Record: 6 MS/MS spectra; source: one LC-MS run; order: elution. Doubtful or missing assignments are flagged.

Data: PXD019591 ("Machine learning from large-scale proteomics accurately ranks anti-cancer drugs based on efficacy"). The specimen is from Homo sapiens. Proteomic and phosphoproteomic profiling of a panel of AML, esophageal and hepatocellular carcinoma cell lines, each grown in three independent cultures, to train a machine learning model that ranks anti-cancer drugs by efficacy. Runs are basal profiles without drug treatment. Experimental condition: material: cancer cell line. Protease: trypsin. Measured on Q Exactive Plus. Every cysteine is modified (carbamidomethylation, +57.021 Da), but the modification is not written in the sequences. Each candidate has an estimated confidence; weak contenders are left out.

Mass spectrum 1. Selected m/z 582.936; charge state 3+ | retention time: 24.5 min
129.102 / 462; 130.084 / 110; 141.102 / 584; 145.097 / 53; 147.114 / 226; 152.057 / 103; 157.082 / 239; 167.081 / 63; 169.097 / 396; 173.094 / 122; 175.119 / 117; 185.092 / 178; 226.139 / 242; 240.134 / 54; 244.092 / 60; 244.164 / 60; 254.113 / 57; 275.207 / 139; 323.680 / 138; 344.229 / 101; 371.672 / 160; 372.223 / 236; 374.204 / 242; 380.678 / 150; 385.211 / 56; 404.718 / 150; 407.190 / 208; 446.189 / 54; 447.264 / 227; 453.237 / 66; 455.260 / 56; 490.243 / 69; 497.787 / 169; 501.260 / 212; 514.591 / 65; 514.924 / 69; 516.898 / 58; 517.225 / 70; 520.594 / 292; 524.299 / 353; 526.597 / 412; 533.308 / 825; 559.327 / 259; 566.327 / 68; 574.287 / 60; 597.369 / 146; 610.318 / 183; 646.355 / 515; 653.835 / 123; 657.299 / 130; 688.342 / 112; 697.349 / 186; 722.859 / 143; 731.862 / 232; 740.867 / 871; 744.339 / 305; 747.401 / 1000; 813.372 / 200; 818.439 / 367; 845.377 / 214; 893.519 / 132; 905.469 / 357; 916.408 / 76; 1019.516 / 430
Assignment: APSSSSLNSATSSQS[Phospho]KK 90%; alternatively APSSSSLNSATSS[Phospho]QSKK 10%
Too few site-determining ions to place the modification firmly.
Interpreted peaks, assuming the first: y1-H2O = 129.102, y1-NH3 = 130.084, a2 = 141.102, AT-CO internal = 145.097, y1 = 147.114, PS-H2O internal = 167.081, b2 = 169.097, AT internal = 173.094, PS internal = 185.092, y2 = 275.207, y6-H3PO4²⁺ = 323.680, y3-H3PO4 = 344.229, y7-H3PO4²⁺ = 374.204, PSSSS internal = 446.189, y9-H3PO4²⁺ = 453.237, b6 = 517.225, y5-H3PO4 = 559.327, y12-H3PO4²⁺ = 610.318, y6-H3PO4 = 646.355, y13-H3PO4²⁺ = 653.835, y5 = 657.299, y14-H3PO4²⁺ = 697.349, y15-H3PO4²⁺ = 740.867, b8 = 744.339, y7-H3PO4 = 747.401, b9-H2O = 813.372, y8-H3PO4 = 818.439, y7 = 845.377, y9-H3PO4 = 905.469, y8 = 916.408, y10-H3PO4 = 1019.516

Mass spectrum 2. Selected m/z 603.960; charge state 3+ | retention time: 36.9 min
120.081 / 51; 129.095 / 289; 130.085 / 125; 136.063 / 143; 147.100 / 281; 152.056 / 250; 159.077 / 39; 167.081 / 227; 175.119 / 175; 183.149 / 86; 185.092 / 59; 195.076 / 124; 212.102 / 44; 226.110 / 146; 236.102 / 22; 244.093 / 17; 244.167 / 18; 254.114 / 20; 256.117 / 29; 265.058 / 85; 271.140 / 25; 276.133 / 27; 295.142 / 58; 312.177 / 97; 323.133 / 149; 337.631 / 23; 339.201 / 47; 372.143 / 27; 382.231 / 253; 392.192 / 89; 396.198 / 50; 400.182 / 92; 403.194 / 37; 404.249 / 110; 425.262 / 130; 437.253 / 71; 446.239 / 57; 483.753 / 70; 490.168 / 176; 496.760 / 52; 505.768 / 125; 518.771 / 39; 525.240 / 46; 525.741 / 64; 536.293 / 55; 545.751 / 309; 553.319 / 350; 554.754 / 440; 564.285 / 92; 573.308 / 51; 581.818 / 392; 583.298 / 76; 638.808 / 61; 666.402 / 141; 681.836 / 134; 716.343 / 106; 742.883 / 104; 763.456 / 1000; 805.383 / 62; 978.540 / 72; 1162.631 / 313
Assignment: ASPS[Phospho]PQPSSQPLQIHR 90%; alternatively AS[Phospho]PSPQPSSQPLQIHR 10%
Too few site-determining ions to place the modification firmly.
Interpreted peaks, assuming the first: b2 = 159.077, y1 = 175.119, y2 = 312.177, QPL internal = 339.201, y6²⁺ = 382.231, QPSS internal = 400.182, y3 = 425.262, PS[Phospho]PQ internal = 490.168, y4-NH3 = 536.293, y4 = 553.319, y10-NH3²⁺ = 573.308, y10²⁺ = 581.818, y5 = 666.402, y6 = 763.456, y8 = 978.540, y10 = 1162.631

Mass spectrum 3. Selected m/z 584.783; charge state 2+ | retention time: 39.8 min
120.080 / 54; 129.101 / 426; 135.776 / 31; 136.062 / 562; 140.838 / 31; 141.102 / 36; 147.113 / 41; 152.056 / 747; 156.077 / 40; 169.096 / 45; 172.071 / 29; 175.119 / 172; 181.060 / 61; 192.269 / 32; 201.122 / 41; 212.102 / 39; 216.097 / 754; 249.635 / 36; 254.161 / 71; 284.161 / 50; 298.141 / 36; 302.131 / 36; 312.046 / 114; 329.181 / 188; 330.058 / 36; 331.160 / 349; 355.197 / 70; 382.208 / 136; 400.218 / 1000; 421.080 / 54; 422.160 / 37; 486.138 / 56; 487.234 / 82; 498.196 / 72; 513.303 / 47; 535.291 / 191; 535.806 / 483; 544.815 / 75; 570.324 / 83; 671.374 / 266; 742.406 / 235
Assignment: TNLATGIPS[Phospho]SK 60%; alternatively TNLATGIPSS[Phospho]K 35%
Too few site-determining ions to place the modification firmly.
Interpreted peaks, assuming the first: y1-H2O = 129.101, y1 = 147.113, b2 = 216.097, b3 = 329.181, b4-H2O = 382.208, b4 = 400.218, y4 = 498.196, y5-H3PO4 = 513.303, y6-H3PO4 = 570.324, b7 = 671.374, y8-H3PO4 = 742.406

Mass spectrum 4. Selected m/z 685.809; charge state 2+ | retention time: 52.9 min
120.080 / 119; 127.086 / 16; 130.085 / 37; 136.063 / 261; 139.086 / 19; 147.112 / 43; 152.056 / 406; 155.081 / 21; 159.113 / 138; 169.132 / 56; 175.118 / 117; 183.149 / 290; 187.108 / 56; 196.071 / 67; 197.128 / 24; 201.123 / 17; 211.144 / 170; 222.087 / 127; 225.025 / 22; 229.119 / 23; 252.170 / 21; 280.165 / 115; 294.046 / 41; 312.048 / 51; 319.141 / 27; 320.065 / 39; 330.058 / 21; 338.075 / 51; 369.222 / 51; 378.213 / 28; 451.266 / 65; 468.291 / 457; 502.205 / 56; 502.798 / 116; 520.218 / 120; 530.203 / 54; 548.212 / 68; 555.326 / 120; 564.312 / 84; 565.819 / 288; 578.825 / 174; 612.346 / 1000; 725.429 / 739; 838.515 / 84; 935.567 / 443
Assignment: S[Phospho]TS[Phospho]PIIGSPPVR 65%; alternatively ST[Phospho]S[Phospho]PIIGSPPVR 35%
Too few site-determining ions to place the modification firmly.
Interpreted peaks, assuming the first: PV-CO internal = 169.132, y1 = 175.118, PI-CO internal = 183.149, PV internal = 197.128, PI internal = 211.144, b3-H3PO4 = 338.075, y4-NH3 = 451.266, y4 = 468.291, y10-H3PO4²⁺ = 502.798, b5-H3PO4 = 548.212, y5 = 555.326, y6 = 612.346, y7 = 725.429, y8 = 838.515, y9 = 935.567

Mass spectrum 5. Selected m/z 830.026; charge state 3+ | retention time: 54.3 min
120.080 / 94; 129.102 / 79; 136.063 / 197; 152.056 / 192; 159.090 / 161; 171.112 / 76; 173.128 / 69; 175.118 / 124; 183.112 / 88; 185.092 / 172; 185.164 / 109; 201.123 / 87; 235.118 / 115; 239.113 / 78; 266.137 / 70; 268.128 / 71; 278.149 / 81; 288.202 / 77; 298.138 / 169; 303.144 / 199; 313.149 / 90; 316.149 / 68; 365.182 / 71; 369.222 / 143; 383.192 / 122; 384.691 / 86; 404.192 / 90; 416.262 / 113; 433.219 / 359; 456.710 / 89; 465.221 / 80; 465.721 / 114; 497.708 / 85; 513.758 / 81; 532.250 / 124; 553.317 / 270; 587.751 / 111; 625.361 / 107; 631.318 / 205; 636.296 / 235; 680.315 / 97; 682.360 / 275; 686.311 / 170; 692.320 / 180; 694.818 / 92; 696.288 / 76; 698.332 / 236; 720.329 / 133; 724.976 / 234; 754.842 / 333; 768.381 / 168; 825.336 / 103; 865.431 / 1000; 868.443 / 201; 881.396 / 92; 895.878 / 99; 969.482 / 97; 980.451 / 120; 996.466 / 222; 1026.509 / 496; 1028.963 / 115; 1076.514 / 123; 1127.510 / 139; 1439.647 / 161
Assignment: LSDPPTSPSS[Phospho]PSQMMPHVQTHF 95%
Interpreted peaks: immonium F = 120.080, a2 = 173.128, b2-H2O = 183.112, SP internal = 185.092, b2 = 201.123, PH internal = 235.118, TH internal = 239.113, b3-H2O = 298.138, y2 = 303.144, PSQ internal = 313.149, b3 = 316.149, PPTS internal = 383.192, y6²⁺ = 384.691, y3 = 404.192, y7²⁺ = 433.219, y4 = 532.250, y5 = 631.318, b7 = 698.332, y12²⁺ = 720.329, y19³⁺ = 724.976, y13-H3PO4²⁺ = 754.842, y6 = 768.381, y7 = 865.431, y15²⁺ = 895.878, y8 = 996.466, y9 = 1127.510, y12 = 1439.647

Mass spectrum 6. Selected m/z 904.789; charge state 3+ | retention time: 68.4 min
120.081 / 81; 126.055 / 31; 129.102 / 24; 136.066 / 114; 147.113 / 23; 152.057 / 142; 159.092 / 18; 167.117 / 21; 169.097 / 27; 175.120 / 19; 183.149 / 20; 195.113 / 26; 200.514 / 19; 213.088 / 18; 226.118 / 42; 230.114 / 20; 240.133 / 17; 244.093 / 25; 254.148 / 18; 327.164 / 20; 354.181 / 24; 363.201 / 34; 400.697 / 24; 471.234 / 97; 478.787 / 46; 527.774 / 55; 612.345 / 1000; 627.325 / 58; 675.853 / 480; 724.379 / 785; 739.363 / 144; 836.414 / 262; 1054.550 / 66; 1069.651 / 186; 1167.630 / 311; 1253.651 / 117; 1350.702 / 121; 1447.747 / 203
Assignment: S[Phospho]RQPS[Phospho]PLLLLPPPAGLTSDPGPSVR 90%
Interpreted peaks: PP-CO internal = 167.117, PA internal = 169.097, y1 = 175.120, PP internal = 195.113, DP internal = 213.088, QP internal = 226.118, PPPA internal = 363.201, b8-H3PO4²⁺ = 471.234, b9-H3PO4²⁺ = 527.774, y6 = 612.345, y13²⁺ = 627.325, y14²⁺ = 675.853, y15²⁺ = 724.379, b9-H3PO4 = 1054.550, b10-H3PO4 = 1167.630, y13 = 1253.651, y14 = 1350.702, y15 = 1447.747